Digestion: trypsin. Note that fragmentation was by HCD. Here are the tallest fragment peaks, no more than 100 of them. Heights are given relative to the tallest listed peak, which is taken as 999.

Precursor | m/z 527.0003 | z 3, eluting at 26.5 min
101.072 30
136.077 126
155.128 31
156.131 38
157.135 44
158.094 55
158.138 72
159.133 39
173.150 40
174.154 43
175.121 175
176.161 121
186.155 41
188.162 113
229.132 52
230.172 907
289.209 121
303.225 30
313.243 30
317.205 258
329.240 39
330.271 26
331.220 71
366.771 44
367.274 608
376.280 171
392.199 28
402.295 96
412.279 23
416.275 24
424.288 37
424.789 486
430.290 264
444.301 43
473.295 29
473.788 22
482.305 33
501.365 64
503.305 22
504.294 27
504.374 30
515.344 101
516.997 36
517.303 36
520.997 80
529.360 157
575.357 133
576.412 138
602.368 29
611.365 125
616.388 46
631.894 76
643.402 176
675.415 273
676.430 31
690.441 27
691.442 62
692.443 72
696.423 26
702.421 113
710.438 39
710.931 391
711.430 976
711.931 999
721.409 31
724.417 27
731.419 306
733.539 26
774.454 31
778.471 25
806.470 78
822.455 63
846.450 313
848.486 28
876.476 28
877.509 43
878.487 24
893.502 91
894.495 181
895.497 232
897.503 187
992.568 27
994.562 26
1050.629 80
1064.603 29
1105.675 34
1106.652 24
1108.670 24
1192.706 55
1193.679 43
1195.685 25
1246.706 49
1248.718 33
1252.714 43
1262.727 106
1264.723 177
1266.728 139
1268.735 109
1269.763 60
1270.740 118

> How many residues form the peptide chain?
Its length is 8 residues.

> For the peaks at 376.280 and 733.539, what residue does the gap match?
The two peaks differ by 357.259; this matches lysine (K) with a TMT 6/10/11-plex tag, residue mass 357.258.

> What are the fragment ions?
376.280  y_1
733.539  y_2
367.274  y_2++
424.789  y_3++
482.305  y_4++
1050.629  y_5
575.357  y_6++
631.894  y_7++
317.205  b_1
430.290  b_2
529.360  b_3
616.388  b_4
731.419  b_5
846.450  b_6
416.275  y_3-NH3++
473.295  y_4-H2O++
473.788  y_4-NH3++
517.303  y_5-NH3++
412.279  b_2-H2O
289.209  a_1
402.295  a_2
501.365  a_3
520.997  parent-H2O+++
230.172  whole tag

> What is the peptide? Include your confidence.
(+229.16)-SLVSDDK(+229.16)K(+229.16)
Probability: 99%
Next best: none

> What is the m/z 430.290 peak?
Ion b_2 is the peak at m/z 430.290: the first 2 residues (SL), charge 1+.

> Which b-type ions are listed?
b1, b2, b3, b4, b5 and b6.

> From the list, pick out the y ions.
y1, y2, y3, y4, y5, y6 and y7.